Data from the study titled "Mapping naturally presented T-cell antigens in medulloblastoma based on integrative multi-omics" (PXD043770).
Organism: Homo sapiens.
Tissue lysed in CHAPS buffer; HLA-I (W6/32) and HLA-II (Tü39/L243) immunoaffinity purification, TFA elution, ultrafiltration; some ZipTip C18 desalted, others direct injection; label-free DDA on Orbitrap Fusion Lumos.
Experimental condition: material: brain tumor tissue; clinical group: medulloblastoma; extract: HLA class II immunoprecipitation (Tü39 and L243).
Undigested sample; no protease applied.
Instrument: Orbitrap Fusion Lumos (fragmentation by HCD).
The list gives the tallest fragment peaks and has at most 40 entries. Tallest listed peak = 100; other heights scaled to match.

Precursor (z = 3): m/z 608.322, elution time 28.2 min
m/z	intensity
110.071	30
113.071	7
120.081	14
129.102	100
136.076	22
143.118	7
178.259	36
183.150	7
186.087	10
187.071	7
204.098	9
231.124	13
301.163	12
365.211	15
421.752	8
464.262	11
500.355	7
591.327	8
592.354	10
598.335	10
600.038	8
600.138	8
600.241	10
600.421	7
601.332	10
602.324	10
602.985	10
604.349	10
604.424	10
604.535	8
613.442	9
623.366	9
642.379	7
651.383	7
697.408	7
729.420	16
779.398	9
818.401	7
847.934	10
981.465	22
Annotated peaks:
204.098  y2
818.401  y8
981.465  y9
779.398  y15++
847.934  y16++
592.354  b6
729.420  b7
365.211  b7++
421.752  b8++
186.087  y2-H2O
187.071  y2-NH3
601.332  b11-H2O++
602.324  prec-H2O+++
110.071  imm H
136.076  imm Y
Matches:
1. KHGGVIHIYVDKNSAQG (probable, 90%)
Modifications: none
Molecular formula: C80H127N25O24
Calculated monoisotopic mass: 1821.9486 Da
Explained intensity: 36%
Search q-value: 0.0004
Protein's organism: Homo sapiens
Precursor neutral mass: 1821.944 Da